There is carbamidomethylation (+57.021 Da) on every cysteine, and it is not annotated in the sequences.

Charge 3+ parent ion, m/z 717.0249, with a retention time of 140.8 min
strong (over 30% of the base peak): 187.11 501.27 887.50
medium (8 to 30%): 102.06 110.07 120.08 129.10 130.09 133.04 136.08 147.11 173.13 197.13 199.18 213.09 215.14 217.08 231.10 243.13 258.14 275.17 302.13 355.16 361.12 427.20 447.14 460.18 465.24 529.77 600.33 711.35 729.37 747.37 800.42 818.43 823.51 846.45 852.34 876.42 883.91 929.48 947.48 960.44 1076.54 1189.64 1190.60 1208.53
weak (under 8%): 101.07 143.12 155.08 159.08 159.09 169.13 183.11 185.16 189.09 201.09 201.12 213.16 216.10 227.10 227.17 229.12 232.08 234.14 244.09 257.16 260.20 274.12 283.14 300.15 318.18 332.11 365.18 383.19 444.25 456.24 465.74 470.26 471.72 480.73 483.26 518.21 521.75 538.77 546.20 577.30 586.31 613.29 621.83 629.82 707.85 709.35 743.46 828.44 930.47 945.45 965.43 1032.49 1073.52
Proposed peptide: EIRFNSVTELCAEVPEQK (0.99)
Elemental formula: C92H149N25O32S
Calculated mass: 2148.0521 Da
Error: +0.3 ppm
Backbone bonds with an ion: 12 of 17
From protein: Polypeptide N-acetylgalactosaminyltransferase 4 (GALNT4, Q8N4A0)
Neutral mass: 2148.053 Da
Order taken from the database: E1-I2, R3-S6, P15-E16
Assigned peaks: 101.07 imm(Q), 102.06 a1, 120.08 imm(F), 129.10 y1-H2O, 130.09 y1-NH3, 133.04 imm(C(cam)), 147.11 y1, 169.13 internal VP-CO, 173.13 internal VT-CO, 183.11 internal VT-H2O, 187.11 internal SV, 197.13 internal VP, 201.09 internal AE, 201.12 internal VT, 213.09 internal TE-H2O, 215.14 a2, 227.10 internal PE, 229.12 internal EV, 231.10 internal TE, 232.08 internal CA, 243.13 b2, 257.16 y2-H2O, 258.14 y2-NH3, 274.12 internal LC, 275.17 y2, 300.15 internal AEV, 355.16 internal PEQ, 361.12 internal CAE, 465.24 b8-H2O++, 465.74 b8-NH3++, 471.72 y8-H2O++, 480.73 y8++, 483.26 y4-H2O, 501.27 y4, 529.77 b9-H2O++, 538.77 b9++, 586.31 b10-H2O++, 600.33 y5, 711.35 precursor-NH3+++, 729.37 y6, 747.37 b6, 800.42 y7, 828.44 b7-H2O, 846.45 b7, 929.48 b8-H2O, 930.47 b8-NH3, 945.45 y16-NH3++, 947.48 b8, 960.44 y8, 1073.52 y9, 1076.54 b9

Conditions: Sample source (organism): Homo sapiens. Sample conditions: material: colorectal tissue, microdissected cells (FFPE); clinical group: adenoma. enzyme=trypsin. The fragments were produced by HCD.